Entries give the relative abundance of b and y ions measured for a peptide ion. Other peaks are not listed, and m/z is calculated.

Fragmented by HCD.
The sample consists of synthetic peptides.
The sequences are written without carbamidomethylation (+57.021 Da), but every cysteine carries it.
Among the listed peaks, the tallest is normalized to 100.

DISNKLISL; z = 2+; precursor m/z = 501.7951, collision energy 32
132.1019 (89) (y1)
219.1339 (100) (y2)
229.1183 (43) (b2)
316.1503 (7) (b3)
430.1932 (7) (b4)
558.2882 (14) (b5)
573.3970 (11) (y5)
671.3723 (68) (b6)
687.4399 (7) (y6)
774.4720 (46) (y7)
784.4564 (25) (b7)
871.4883 (7) (b8)

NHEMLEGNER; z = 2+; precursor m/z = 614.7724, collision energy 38
175.1190 (32) (y1)
252.1091 (98) (b2)
381.1517 (35) (b3)
418.2045 (3) (y3)
475.2259 (48) (y4)
512.1922 (5) (b4)
557.7509 (12) (y9²⁺)
604.2686 (29) (y5)
717.3526 (43) (y6)
848.3931 (89) (y7)
977.4357 (100) (y8)

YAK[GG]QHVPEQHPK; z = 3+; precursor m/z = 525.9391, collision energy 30
147.1128 (3) (y1)
235.1077 (5) (b2)
244.1656 (12) (y2)
368.1928 (23) (y6²⁺)
371.6852 (43) (b5²⁺)
381.2245 (3) (y3)
417.7271 (3) (y7²⁺)
421.2194 (23) (b6²⁺)
477.2456 (3) (b3)
486.2565 (2) (y8²⁺)
509.2831 (6) (y4)
550.2858 (2) (y9²⁺)
605.3042 (3) (b4)
638.3256 (4) (y5)
666.8258 (5) (b10²⁺)
671.3547 (13) (y10²⁺)
706.8733 (15) (y11²⁺)
735.3784 (100) (y6)
742.3631 (30) (b5)
834.4468 (5) (y7)
841.4315 (10) (b6)
1195.5854 (2) (b9)

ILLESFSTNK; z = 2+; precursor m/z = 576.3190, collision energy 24
227.1754 (60) (b2)
261.1557 (1) (y2)
340.2595 (9) (b3)
362.2034 (2) (y3)
449.2354 (5) (y4)
463.2349 (12) (y8²⁺)
469.3021 (5) (b4)
519.7769 (4) (y9²⁺)
556.3341 (1) (b5)
596.3038 (6) (y5)
683.3359 (24) (y6)
812.3785 (35) (y7)
925.4625 (100) (y8)
1038.5466 (13) (y9)

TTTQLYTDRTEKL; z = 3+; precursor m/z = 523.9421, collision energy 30
132.1019 (9) (y1)
203.1026 (46) (b2)
260.1969 (13) (y2)
323.6978 (5) (y5²⁺)
381.2112 (1) (y6²⁺)
389.2395 (2) (y3)
431.7351 (10) (y7²⁺)
513.2667 (35) (y8²⁺)
545.2930 (2) (b5)
569.8088 (52) (y9²⁺)
633.8381 (30) (y10²⁺)
646.3882 (7) (y5)
684.3619 (100) (y11²⁺)
708.3563 (3) (b6)
734.8857 (19) (y12²⁺)
761.4152 (7) (y6)
862.4629 (23) (y7)
1025.5262 (29) (y8)
1138.6102 (23) (y9)
1266.6688 (2) (y10)

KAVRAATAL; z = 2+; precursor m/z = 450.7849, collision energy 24
132.1019 (30) (y1)
200.1394 (4) (b2)
203.1390 (25) (y2)
299.1952 (4) (b6²⁺)
304.1867 (6) (y3)
349.7190 (23) (b7²⁺)
385.2376 (100) (b8²⁺)
455.3089 (4) (b4)
597.3831 (15) (b6)
602.3621 (6) (y6)
698.4308 (17) (b7)
701.4304 (23) (y7)
769.4679 (28) (b8)
772.4676 (60) (y8)

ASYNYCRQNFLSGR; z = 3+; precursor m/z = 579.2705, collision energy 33
159.0764 (10) (b2)
175.1190 (6) (y1)
232.1404 (3) (y2)
319.1725 (17) (y3)
432.2565 (20) (y4)
436.1827 (3) (b4)
489.2674 (10) (y8²⁺)
569.2827 (39) (y9²⁺)
579.3250 (94) (y5)
599.2460 (2) (b5)
650.8144 (62) (y10²⁺)
693.3679 (7) (y6)
707.8359 (100) (y11²⁺)
781.3463 (8) (b13²⁺)
789.3676 (60) (y12²⁺)
821.4265 (5) (y7)
832.8835 (25) (y13²⁺)

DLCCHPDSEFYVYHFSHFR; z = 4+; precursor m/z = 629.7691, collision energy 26
175.1190 (2) (y1)
229.1183 (12) (b2)
322.1874 (1) (y2)
389.1489 (2) (b3)
415.7065 (3) (y6²⁺)
497.2381 (5) (y7²⁺)
546.2783 (4) (y4)
546.7723 (4) (y8²⁺)
610.9460 (8) (y14³⁺)
628.3040 (7) (y9²⁺)
656.6323 (9) (y15³⁺)
686.2385 (2) (b5)
693.3467 (7) (y5)
701.8382 (7) (y10²⁺)
709.9758 (19) (y16³⁺)
763.3194 (100) (y17³⁺)
766.3595 (2) (y11²⁺)
801.0141 (2) (y18³⁺)
809.8755 (3) (y12²⁺)
830.4056 (7) (y6)
867.3890 (1) (y13²⁺)
915.9153 (19) (y14²⁺)
984.4448 (3) (y15²⁺)
993.4689 (4) (y7)

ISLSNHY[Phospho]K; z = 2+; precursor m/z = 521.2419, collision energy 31
147.1128 (4) (y1)
201.1234 (36) (b2)
321.1258 (3) (y4²⁺)
364.6418 (16) (y5²⁺)
390.1425 (17) (y2)
421.1838 (48) (y6²⁺)
464.6999 (100) (y7²⁺)
527.2014 (18) (y3)
641.2443 (16) (y4)
652.3413 (2) (b6)
728.2763 (70) (y5)
841.3604 (48) (y6)
895.3710 (2) (b7)
928.3924 (77) (y7)

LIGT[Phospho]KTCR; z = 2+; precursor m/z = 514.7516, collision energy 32
175.1190 (29) (y1)
227.1754 (90) (b2)
282.6497 (9) (y4²⁺)
284.1969 (25) (b3)
335.1496 (21) (y2)
401.6675 (42) (y6²⁺)
436.1973 (88) (y3)
458.2095 (100) (y7²⁺)
564.2922 (86) (y4)
694.3535 (6) (b6)
802.3277 (97) (y6)
915.4118 (12) (y7)

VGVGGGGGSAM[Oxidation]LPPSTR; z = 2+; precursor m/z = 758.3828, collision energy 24
175.1190 (3) (y1)
256.1656 (2) (b3)
276.1666 (3) (y2)
313.1870 (3) (b4)
370.2085 (2) (b5)
427.2299 (2) (b6)
460.2514 (9) (y4)
541.2729 (3) (b8)
557.3042 (100) (y5)
602.2930 (4) (y13²⁺)
628.3049 (3) (b9)
630.8037 (20) (y14²⁺)
670.3882 (11) (y6)
680.3379 (12) (y15²⁺)
699.3420 (3) (b10)
708.8486 (9) (y16²⁺)
817.4236 (8) (y7)
846.3774 (7) (b11)
888.4608 (8) (y8)
959.4615 (45) (b12)
975.4928 (5) (y9)
1032.5143 (5) (y10)
1056.5143 (4) (b13)
1089.5358 (6) (y11)
1146.5571 (7) (y12)
1203.5786 (6) (y13)
1260.6001 (9) (y14)

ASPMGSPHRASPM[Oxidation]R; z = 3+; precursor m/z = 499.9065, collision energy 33
159.0764 (11) (b2)
175.1190 (4) (y1)
461.2216 (1) (b9²⁺)
484.2482 (10) (y8²⁺)
527.7642 (4) (y9²⁺)
556.2749 (100) (y10²⁺)
577.2762 (2) (y5)
621.7952 (88) (y11²⁺)
662.3003 (1) (b13²⁺)
670.3215 (44) (y12²⁺)

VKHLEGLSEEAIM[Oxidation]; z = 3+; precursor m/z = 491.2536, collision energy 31
166.0532 (100) (y1)
228.1707 (2) (b2)
279.1373 (13) (y2)
365.2296 (1) (b3)
389.2345 (3) (b7²⁺)
432.7505 (3) (b8²⁺)
478.3136 (3) (b4)
497.2718 (7) (b9²⁺)
561.7931 (25) (b10²⁺)
597.3117 (30) (b11²⁺)
607.3562 (4) (b5)
653.8537 (3) (b12²⁺)
664.3777 (3) (b6)
777.4617 (7) (b7)
864.4938 (3) (b8)
993.5364 (3) (b9)
1122.5790 (5) (b10)
1193.6161 (15) (b11)

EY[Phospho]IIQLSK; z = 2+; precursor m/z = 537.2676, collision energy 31
147.1128 (28) (y1)
234.1448 (100) (y2)
347.2289 (94) (y3)
373.0795 (28) (b2)
475.2875 (96) (y4)
486.1636 (19) (b3)
588.3715 (82) (y5)
599.2477 (7) (b4)
701.4556 (39) (y6)
727.3062 (4) (b5)
944.4853 (8) (y7)